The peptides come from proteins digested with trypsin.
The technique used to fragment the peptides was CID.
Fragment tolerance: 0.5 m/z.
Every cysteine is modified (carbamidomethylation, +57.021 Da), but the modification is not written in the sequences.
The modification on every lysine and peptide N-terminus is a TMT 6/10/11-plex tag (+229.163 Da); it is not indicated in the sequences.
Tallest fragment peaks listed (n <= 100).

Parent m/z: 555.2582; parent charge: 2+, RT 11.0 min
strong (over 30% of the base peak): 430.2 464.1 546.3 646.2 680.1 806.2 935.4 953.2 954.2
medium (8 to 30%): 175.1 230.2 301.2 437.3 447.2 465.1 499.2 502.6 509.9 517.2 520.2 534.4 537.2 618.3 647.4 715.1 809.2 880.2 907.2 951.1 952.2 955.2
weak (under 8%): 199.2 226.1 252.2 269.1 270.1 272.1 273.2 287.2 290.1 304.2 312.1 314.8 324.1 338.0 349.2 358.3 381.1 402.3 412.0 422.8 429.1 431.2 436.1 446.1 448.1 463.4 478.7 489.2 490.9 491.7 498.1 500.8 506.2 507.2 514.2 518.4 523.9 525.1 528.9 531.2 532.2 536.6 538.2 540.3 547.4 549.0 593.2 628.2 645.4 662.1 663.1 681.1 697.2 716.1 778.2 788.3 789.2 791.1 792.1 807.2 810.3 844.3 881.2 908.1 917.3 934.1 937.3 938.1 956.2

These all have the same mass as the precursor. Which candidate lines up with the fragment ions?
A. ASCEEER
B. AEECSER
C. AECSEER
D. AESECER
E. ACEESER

It's D: AESECER. The b and y ions that match come to 6 for A, 8 for B, 9 for C, 12 for D and 7 for E.

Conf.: 99%
Peak identities:
y1	175.1
a1	273.2
b1	301.2
y2	304.2
a2	402.3
b2	430.2
b2 M+1	431.2
y3-NH3	447.2
y3-NH3 M+1	448.1
y3	464.1
y3 M+1	465.1
b3-H2O	499.2
b3	517.2
p-H2O²⁺	546.3
y4	593.2
a4	618.3
b4-H2O	628.2
b4	646.2
b4 M+1	647.4
y5	680.1
y5 M+1	681.1
b5-H2O	788.3
b5-H2O M+1	789.2
b5	806.2
b5 M+1	807.2
y6	809.2
y6 M+1	810.3
b6-H2O	917.3
b6	935.4